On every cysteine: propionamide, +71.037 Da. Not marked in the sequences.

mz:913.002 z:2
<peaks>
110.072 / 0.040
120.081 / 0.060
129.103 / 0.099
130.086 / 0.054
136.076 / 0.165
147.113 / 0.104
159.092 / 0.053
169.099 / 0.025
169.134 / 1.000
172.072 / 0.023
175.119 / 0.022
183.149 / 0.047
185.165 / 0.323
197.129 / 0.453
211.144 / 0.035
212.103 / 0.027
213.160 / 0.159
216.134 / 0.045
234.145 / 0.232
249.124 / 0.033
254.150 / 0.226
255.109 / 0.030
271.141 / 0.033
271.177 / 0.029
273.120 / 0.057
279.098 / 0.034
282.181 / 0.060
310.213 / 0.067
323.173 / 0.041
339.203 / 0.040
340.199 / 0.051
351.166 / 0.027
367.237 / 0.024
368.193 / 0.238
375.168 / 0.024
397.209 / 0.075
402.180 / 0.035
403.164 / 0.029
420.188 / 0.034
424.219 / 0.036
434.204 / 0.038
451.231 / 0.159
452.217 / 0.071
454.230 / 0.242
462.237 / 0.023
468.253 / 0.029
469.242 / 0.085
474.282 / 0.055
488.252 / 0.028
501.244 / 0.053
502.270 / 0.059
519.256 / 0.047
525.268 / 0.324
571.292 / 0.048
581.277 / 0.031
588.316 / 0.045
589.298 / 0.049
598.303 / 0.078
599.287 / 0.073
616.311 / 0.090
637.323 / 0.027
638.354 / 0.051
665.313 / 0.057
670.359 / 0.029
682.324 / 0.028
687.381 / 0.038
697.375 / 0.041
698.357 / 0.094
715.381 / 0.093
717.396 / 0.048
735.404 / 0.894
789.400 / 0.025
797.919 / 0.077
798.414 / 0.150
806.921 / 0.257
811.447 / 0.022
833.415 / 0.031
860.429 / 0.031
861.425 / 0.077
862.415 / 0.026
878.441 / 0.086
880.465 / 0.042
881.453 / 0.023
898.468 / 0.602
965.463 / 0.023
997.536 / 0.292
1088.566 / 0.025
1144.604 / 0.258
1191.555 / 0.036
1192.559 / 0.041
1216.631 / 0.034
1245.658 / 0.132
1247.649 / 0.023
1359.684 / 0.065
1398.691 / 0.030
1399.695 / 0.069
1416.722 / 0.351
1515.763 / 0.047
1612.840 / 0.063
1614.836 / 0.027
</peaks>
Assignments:
ion	m/z
F immonium	120.08
y1-18	129.10
y1-17	130.09
Y immonium	136.08
y1	147.11
int. VP-28	169.13
int. GN	172.07
int. PI-28	183.15
a2	185.17
int. VP	197.13
int. PI	211.14
b2	213.16
y2-18	216.13
y2	234.15
int. TF	249.12
int. PVG	254.15
int. GNT-18	255.11
int. VGN	271.14
int. GNT	273.12
int. PIA	282.18
b3	310.21
int. PIAG	339.20
int. PVGN	368.19
y3	397.21
int. GNTF	420.19
y4	454.23
int. NTFV	462.24
int. PVGNT	469.24
int. PIAGY	502.27
y5	525.27
int. PIAGYS	589.30
int. PVGNTF	616.31
y6	638.35
y7-18	717.40
y7	735.40
y15-18^2	797.92
y15-17^2	798.41
y15^2	806.92
y8-18	880.47
y8	898.47
y9	997.54
y10	1144.60
y11	1245.66
y12	1359.68
y13-17	1399.70
y13	1416.72
y15	1612.84
Putative peptide: LVPVGNTFVYPIAGYSK (99%)
Theoretical neutral mass: 1823.9822 Da; Explained intensity: 78%; Cleavages seen: 15 of 16; Order not shown by the fragments: L1-V2

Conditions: Enzyme: trypsin. Spectra from Q Exactive.